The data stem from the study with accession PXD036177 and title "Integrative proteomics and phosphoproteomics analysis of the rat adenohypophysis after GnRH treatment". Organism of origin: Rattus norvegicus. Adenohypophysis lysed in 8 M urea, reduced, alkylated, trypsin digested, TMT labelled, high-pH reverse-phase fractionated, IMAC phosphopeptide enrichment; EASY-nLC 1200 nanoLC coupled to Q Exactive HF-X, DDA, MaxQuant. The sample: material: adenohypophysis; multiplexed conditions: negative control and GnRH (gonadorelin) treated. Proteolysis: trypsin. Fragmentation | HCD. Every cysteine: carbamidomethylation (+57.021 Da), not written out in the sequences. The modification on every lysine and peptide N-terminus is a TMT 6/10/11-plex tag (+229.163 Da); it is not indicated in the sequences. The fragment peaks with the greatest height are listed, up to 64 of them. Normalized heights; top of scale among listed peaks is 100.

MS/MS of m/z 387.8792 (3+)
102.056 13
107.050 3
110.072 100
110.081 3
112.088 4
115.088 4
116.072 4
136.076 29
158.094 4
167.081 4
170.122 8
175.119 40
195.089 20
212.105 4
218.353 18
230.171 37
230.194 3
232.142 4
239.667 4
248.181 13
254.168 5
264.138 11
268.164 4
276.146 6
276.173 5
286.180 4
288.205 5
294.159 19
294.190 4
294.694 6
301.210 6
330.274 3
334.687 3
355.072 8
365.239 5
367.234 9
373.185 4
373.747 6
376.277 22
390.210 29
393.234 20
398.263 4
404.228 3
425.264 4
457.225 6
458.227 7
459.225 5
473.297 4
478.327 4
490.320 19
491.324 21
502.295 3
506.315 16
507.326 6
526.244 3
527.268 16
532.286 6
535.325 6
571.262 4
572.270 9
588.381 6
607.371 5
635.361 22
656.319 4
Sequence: YIEHNTR (confidence 0.90)
Modified residues: only the fixed ones
Monoisotopic mass: 1160.6141 Da
Precursor error: +1.4 ppm
Bond coverage: 5 of 6
Precursor neutral mass: 1160.616 Da
Residues the ladder does not order: N5-T6
Fragment annotation:
102.056: imm. E
110.072: imm. H
112.088: imm. R-NH3
136.076: imm. Y
158.094: y1-NH3
175.119: y1
230.171: whole tag
264.138: y4^2+
365.239: a1
373.185: y3-NH3
390.210: y3
393.234: b1
478.327: a2
506.315: b2
527.268: y4
607.371: a3
635.361: b3